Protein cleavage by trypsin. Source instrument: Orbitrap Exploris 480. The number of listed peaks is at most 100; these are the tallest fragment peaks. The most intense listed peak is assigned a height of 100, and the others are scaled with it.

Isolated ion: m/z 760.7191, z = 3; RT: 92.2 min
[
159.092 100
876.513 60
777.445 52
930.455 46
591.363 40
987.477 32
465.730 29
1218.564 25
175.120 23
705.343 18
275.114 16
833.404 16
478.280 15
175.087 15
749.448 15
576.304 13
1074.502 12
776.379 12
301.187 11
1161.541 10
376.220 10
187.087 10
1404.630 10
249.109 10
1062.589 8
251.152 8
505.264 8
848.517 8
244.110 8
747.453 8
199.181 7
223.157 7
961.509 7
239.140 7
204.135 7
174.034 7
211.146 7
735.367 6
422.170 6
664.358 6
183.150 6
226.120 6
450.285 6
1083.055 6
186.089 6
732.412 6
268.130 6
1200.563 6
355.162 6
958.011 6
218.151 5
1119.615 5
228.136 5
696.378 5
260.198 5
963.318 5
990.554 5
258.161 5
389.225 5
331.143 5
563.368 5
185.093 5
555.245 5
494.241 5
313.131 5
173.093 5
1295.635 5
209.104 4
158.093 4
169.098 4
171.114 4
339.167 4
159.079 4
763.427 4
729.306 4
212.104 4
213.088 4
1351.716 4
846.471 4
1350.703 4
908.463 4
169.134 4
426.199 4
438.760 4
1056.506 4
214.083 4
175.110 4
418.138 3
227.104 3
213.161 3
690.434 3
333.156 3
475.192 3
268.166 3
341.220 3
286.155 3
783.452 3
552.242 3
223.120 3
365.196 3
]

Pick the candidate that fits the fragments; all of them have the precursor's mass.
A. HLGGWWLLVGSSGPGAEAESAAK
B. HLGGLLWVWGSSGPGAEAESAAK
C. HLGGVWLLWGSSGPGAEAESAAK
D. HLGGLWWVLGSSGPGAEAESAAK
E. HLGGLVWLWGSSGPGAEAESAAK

B, HLGGLLWVWGSSGPGAEAESAAK. Match counts for b and y ions: 19 for A, 26 for B, 23 for C, 21 for D and 24 for E.

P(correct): 99%
What each peak is:
- 218.151: y2
- 376.220: y4
- 505.264: y5
- 576.304: y6
- 705.343: y7
- 776.379: y8
- 833.404: y9
- 930.455: y10
- 465.730: y10^2
- 987.477: y11
- 494.241: y11^2
- 1074.502: y12
- 1161.541: y13
- 1218.564: y14
- 1404.630: y15
- 251.152: b2
- 365.196: b4
- 478.280: b5
- 591.363: b6
- 777.445: b7
- 389.225: b7^2
- 876.513: b8
- 438.760: b8^2
- 1062.589: b9
- 1119.615: b10
- 1350.703: b13
- 1056.506: y12-H2O
- 1200.563: y14-H2O
- 223.157: a2
- 450.285: a5
- 563.368: a6
- 749.448: a7
- 848.517: a8
- 171.114: int. LG
- 212.104: int. GPG
- 226.120: int. PGA
- 228.136: int. LGG
- 244.110: int. WG
- 258.161: int. WV-CO
- 286.155: int. WV
- 313.131: int. WGS-H2O
- 331.143: int. WGS
- 341.220: int. LGGL
- 355.162: int. PGAE
- 426.199: int. PGAEA
- 555.245: int. PGAEAE
- 159.092: imm. W
- 1351.716: b13+i